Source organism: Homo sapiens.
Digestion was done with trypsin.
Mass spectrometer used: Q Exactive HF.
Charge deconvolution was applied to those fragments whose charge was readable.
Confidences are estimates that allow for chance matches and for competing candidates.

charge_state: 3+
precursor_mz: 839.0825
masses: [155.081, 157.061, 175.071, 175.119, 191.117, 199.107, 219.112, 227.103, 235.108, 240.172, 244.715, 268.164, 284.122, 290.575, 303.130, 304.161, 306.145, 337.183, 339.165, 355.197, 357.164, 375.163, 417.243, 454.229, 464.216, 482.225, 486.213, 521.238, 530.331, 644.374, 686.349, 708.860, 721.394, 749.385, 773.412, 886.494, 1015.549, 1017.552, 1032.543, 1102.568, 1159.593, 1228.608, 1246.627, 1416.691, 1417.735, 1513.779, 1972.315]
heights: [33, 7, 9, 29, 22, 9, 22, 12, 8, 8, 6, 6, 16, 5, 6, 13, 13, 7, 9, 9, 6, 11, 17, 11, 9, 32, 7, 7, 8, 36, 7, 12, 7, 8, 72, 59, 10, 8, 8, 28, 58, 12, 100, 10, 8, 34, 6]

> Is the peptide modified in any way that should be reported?
None to report.

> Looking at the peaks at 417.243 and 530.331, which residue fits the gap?
With a residue mass of 113.084, leucine or isoleucine (L/I) matches the gap of 113.088.

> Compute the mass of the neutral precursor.
The expression (m/z − 1.00728) × 3 evaluates to 2514.226 Da.

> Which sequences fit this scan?
AFSSQPTGPEPGLSGSEIENLLER
Est. probability: 0.99
Other candidates: none close

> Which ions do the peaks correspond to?
* 155.081 = internal-GP
* 157.061 = internal-SS-H2O
* 175.071 = internal-SS
* 175.119 = y1
* 191.117 = a2
* 199.107 = internal-PT
* 219.112 = b2
* 227.103 = internal-PE
* 235.108 = internal-FS
* 268.164 = internal-PGL
* 284.122 = internal-GPE
* 303.130 = internal-SSQ
* 304.161 = y2
* 306.145 = b3
* 355.197 = internal-PGLS
* 375.163 = b4-H2O
* 417.243 = y3
* 482.225 = internal-PTGPE
* 521.238 = b5
* 530.331 = y4
* 644.374 = y5
* 708.860 = y13^2+
* 773.412 = y6
* 886.494 = y7
* 1015.549 = y8
* 1102.568 = y9
* 1159.593 = y10
* 1228.608 = y11-H2O
* 1246.627 = y11
* 1513.779 = y14

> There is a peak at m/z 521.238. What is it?
m/z 521.238 represents b5, namely the first 5 residues (AFSSQ), charge 1+.